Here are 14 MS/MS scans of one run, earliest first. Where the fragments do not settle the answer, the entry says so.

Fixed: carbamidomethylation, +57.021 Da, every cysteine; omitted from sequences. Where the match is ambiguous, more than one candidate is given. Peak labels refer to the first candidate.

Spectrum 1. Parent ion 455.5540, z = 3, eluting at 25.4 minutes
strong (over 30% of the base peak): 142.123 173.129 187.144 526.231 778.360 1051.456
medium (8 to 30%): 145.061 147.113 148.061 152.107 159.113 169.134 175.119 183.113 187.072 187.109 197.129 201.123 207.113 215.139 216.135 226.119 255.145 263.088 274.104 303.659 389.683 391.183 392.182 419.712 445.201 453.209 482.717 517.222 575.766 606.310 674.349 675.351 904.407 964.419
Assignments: 148.061: y1 +E, 263.088: y2 +D, 391.183: y3 +K, 606.310: y5 +SK, 303.659: y5^2, 778.360: y7 +GD, 389.683: y7^2, 964.419: y9 +GE, 482.717: y9^2, 1051.456: y10 +S, 526.231: y10^2, 575.766: y11^2 +V, 215.139: b2 +LT, 445.201: y8-H2O^2, 517.222: y10-H2O^2, 197.129: b2-H2O, 187.144: a2, 145.061: int SG, 159.113: int VS-CO, 173.129: int TV-CO, 183.113: int TV-H2O, 187.072: int GE, 187.109: int VS, 201.123: int TV, 216.135: int SK, 274.104: int SGE
Suggested sequence: LTVSGEGDSKKDE, 90%
Error: -4.8 ppm | Backbone bonds with an ion: 8 of 12 | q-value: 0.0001 | Species: Bombyx mori | Observed mass: 1363.640 Da

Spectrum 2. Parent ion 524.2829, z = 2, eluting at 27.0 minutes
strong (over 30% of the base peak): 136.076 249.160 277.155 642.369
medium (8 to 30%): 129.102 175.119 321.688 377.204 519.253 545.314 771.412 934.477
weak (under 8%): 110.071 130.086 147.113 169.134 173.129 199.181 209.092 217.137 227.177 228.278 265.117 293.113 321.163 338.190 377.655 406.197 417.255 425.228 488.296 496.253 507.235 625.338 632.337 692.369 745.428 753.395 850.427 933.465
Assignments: 175.119: y1 +R, 417.255: y3 +NK, 488.296: y4 +A, 545.314: y5 +G, 642.369: y6 +P, 321.688: y6^2, 771.412: y7 +E, 934.477: y8 +Y, 277.155: b2 +LY, 406.197: b3 +E, 625.338: y6-NH3, 753.395: y7-H2O, 377.204: y7-H2O^2, 249.160: a2, 265.117: int YE-CO, 293.113: int YE, 136.076: imm. Y
Suggested sequence: LYEPGANKR, 99%
Error: +0.3 ppm | Backbone bonds with an ion: 7 of 8 | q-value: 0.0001 | Species: Bombyx mori | Observed mass: 1046.551 Da

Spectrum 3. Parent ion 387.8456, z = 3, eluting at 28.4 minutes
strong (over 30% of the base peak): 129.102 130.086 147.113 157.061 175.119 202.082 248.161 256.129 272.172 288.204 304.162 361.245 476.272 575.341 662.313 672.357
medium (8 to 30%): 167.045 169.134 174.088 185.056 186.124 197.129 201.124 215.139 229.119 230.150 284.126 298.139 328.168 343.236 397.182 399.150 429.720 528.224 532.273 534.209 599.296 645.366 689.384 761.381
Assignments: 175.119: y1 +R, 304.162: y2 +E, 662.313: y5 +KDD, 761.381: y6 +V, 429.720: y7^2 +P
Suggested sequence: MGDPVKDDER, 90%
Error: +1.5 ppm | Backbone bonds with an ion: 5 of 9 | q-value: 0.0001 | Observed mass: 1160.515 Da

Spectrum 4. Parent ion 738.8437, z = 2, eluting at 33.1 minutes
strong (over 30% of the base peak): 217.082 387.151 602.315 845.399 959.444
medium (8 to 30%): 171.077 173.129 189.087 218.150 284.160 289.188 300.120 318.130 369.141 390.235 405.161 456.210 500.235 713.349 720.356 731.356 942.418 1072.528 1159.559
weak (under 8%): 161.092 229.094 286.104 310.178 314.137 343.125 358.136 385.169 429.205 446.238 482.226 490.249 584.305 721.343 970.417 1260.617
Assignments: 218.150: y2 +AK, 289.188: y3 +A, 390.235: y4 +T, 602.315: y6 +PD, 731.356: y7 +E, 845.399: y8 +N, 959.444: y9 +N, 1072.528: y10 +I, 1159.559: y11 +S, 1260.617: y12 +T, 217.082: b2 +TD, 318.130: b3 +T, 405.161: b4 +S, 584.305: y6-H2O, 713.349: y7-H2O, 942.418: y9-NH3, 300.120: b3-H2O, 387.151: b4-H2O, 500.235: b5-H2O, 189.087: a2, 229.094: int NN, 314.137: int PDT, 358.136: int NNE, 385.169: int PDTA, 456.210: int PDTAA
Suggested sequence: TDTSINNEPDTAAK, 99%
Error: -0.8 ppm | Backbone bonds with an ion: 10 of 13 | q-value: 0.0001 | Species: Bombyx mori | Observed mass: 1475.673 Da

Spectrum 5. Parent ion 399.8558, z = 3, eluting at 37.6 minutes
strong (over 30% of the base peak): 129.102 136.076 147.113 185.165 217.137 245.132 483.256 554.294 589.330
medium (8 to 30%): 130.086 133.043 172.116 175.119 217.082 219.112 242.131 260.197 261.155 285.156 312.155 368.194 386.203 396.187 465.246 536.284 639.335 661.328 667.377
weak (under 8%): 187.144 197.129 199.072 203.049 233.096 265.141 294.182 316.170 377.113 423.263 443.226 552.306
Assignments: 175.119: y1 +R, 661.328: y5, 265.141: y4-NH3^2, 443.226: y7-H2O^2, 136.076: imm. Y
Suggested sequence: YMELDQKDR, 60%
Observed mass: 1196.546 Da

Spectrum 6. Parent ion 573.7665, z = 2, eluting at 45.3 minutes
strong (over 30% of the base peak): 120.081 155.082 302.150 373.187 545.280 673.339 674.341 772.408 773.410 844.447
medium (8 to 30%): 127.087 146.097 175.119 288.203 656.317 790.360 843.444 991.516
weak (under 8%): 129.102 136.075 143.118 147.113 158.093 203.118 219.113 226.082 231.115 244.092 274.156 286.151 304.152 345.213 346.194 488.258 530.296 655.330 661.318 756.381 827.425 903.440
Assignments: 175.119: y1 +R, 288.203: y2 +L, 661.318: y5 +EED, 790.360: y6 +E, 903.440: y7 +I, 244.092: b2 +QD, 158.093: y1-NH3, 226.082: b2-H2O
Suggested sequence: QDIEEEDLR, 90%
Error: -1.4 ppm | Backbone bonds with an ion: 5 of 8 | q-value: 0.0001 | Species: Bombyx mori | Observed mass: 1145.518 Da

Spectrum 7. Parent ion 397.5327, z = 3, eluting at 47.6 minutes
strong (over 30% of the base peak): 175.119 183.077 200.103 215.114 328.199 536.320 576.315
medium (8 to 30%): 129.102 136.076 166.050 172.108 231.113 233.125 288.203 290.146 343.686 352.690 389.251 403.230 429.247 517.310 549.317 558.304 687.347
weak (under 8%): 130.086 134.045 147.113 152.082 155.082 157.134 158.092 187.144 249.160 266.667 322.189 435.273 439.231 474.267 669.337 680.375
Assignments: 175.119: y1 +R, 290.146: y2 +D, 403.230: y3 +L, 474.267: y4 +A, 158.092: y1-NH3
Suggested sequence: MKDLDNALDR, 90%
Error: +0.1 ppm | Backbone bonds with an ion: 4 of 9 | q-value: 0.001 | Observed mass: 1189.576 Da

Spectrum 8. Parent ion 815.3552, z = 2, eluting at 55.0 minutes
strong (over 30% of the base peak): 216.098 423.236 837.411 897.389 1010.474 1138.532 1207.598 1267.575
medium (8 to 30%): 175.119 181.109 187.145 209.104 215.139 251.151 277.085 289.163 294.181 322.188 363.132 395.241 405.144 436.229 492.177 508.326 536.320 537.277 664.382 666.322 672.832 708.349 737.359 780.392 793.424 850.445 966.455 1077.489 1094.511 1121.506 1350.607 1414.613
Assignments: 175.119: y1 +R, 289.163: y2 +N, 436.229: y3 +F, 537.277: y4 +T, 666.322: y5 +E, 737.359: y6 +A, 897.389: y7 +C, 1010.474: y8 +I, 1138.532: y9 +Q, 1267.575: y10 +E, 1414.613: y11 +M(+15.99), 216.098: b2 +SQ, 363.132: b3 +M(+15.99), 492.177: b4 +E, 1121.506: y9-NH3, 1350.607: y11-CH4SO, 277.085: int M(+15.99)E, 405.144: int QM(+15.99)E
Suggested sequence: SQM(+15.99)EQICAETFNR, 99%
Error: +2.2 ppm | Backbone bonds with an ion: 11 of 12 | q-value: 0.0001 | Species: Bombyx mori | Observed mass: 1628.696 Da
Looks chimeric with: TLAHLQEGPSSGSAFK/2 at m/z 815.41, with 215.139: b2, 294.181: y2, 423.236: b4, 536.320: b5, 664.382: b6, 780.392: y8, 793.424: b7, 837.411: y9, 850.445: b8, 966.455: y10, 1094.511: y11, 1207.598: y12

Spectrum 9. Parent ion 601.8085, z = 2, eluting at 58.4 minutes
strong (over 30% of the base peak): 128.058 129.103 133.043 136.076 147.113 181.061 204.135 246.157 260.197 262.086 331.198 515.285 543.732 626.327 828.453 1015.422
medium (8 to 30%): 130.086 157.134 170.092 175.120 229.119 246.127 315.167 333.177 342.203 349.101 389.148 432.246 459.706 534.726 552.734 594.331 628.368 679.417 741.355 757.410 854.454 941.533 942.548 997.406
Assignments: 147.113: y1 +K, 331.198: y3 +PS, 515.285: y5 +PS, 628.368: y6 +L, 757.410: y7 +E, 828.453: y8 +A, 941.533: y9 +I, 262.086: b2 +NM(+15.99), 129.103: y1-H2O, 130.086: y1-NH3
Suggested sequence: NM(+15.99)IAELPSPSK, 99%
Error: +1.0 ppm | Backbone bonds with an ion: 7 of 10 | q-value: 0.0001 | Species: Bombyx mori | Observed mass: 1201.602 Da

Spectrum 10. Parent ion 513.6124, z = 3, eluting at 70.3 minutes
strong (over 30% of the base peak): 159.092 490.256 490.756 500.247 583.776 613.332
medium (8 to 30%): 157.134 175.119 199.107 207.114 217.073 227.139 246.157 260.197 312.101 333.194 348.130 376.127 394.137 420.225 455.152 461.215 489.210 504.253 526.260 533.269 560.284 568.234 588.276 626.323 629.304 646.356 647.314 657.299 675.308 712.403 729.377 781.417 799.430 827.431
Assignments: 260.197: y2 +IK, 827.431: y7, 500.247: b4, 613.332: b5 +L, 712.403: b6 +V, 799.430: b7 +S, 526.260: b9^2 +HD, 583.776: b10^2 +D, 626.323: y11-H2O^2, 781.417: b7-H2O, 455.152: int SHDD
Suggested sequence: RLDDLVSHDDIIK, 99%
Error: +3.5 ppm | Backbone bonds with an ion: 7 of 12 | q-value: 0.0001 | Species: Bombyx mori | Observed mass: 1537.815 Da

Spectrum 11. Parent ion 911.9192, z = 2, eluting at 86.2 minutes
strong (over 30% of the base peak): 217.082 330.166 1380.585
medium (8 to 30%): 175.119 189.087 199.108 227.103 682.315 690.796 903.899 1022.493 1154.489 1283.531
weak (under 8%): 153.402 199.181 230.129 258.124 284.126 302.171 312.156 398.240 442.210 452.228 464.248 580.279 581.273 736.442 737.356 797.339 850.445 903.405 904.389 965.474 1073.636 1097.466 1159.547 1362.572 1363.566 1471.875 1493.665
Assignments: 175.119: y1 +R, 452.228: y3 +NY, 581.273: y4 +E, 682.315: y5 +T, 797.339: y6 +D, 1097.466: y8 +WN, 1154.489: y9 +G, 1283.531: y10 +E, 1380.585: y11 +P, 690.796: y11^2, 1493.665: y12 +L, 217.082: b2 +SE, 330.166: b3 +L, 1362.572: y11-H2O, 1363.566: y11-NH3, 312.156: b3-H2O, 189.087: a2, 302.171: a3, 903.405: precursor-NH3^2, 199.108: int PE-CO, 227.103: int PE, 284.126: int PEG, 903.899: precursor-NH3^2 isotope
Suggested sequence: SELLPEGWNDTENYR, 99%
Error: +3.8 ppm | Backbone bonds with an ion: 11 of 14 | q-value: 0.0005 | Species: Bombyx mori | Observed mass: 1821.824 Da

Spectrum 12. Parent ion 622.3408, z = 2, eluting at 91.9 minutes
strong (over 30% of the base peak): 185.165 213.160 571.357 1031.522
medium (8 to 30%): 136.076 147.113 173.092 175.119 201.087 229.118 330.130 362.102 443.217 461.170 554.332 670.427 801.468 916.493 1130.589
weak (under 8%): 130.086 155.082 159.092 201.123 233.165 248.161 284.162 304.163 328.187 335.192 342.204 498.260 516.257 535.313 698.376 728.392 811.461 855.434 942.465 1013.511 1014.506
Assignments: 175.119: y1 +R, 571.357: y5, 670.427: y6 +V, 801.468: y7 +M, 916.493: y8 +D, 1031.522: y9 +D, 1130.589: y10 +V, 213.160: b2 +IV, 328.187: b3 +D, 443.217: b4 +D, 554.332: y5-NH3, 1013.511: y9-H2O, 185.165: a2, 284.162: int VPS, 330.130: int VDD, 362.102: int DDM, 461.170: int VDDM
Suggested sequence: IVDDMVPSVLR, 99%
Error: +2.3 ppm | Backbone bonds with an ion: 7 of 10 | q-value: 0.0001 | Species: Bombyx mori | Observed mass: 1242.667 Da

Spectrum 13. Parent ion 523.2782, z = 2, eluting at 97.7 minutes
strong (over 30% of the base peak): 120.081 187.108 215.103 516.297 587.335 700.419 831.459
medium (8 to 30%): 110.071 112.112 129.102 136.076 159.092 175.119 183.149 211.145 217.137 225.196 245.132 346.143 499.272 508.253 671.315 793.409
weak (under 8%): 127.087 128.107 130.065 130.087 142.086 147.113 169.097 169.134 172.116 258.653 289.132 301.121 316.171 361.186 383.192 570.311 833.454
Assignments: 175.119: y1 +R, 516.297: y4 +PLM, 258.653: y4^2, 587.335: y5 +A, 700.419: y6 +L, 831.459: y7 +M, 215.103: b2 +DV, 346.143: b3 +M, 289.132: y2-NH3, 499.272: y4-NH3, 570.311: y5-NH3, 187.108: a2, 169.097: int AP, 183.149: int PL-CO, 211.145: int PL, 217.137: int ML-CO, 245.132: int ML, 316.171: int MLA
Suggested sequence: DVMLAPLMR, 99%
Error: -4.0 ppm | Backbone bonds with an ion: 5 of 8 | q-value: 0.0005 | Observed mass: 1044.542 Da

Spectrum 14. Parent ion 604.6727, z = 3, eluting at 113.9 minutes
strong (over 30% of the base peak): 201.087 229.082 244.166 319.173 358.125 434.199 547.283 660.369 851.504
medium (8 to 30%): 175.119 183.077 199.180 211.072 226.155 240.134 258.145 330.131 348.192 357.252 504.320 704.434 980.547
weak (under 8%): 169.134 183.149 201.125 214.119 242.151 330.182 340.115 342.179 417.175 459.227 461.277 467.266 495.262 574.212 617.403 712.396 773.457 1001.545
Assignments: 175.119: y1 +R, 319.173: y3 +GS, 434.199: y4 +D, 547.283: y5 +I, 660.369: y6 +I, 773.457: y7 +L, 1001.545: y9 +NN, 258.145: b3 +GSI, 712.396: b7, 417.175: y4-NH3, 240.134: b3-H2O, 342.179: int QNV
Suggested sequence: GSIIQNVVNNLIIDGSR, 99%
Error: +3.4 ppm | Backbone bonds with an ion: 9 of 16 | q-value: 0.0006 | Species: Bombyx mori | Observed mass: 1810.996 Da

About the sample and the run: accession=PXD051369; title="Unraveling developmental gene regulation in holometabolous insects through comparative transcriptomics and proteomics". The sample was prepared from Bombyx mori. Experimental condition: material: whole animal; time: egg, freshly laid (white); stage: egg. The proteins had been digested by trypsin. Mass spectrometer Orbitrap Exploris 480, fragmentation HCD.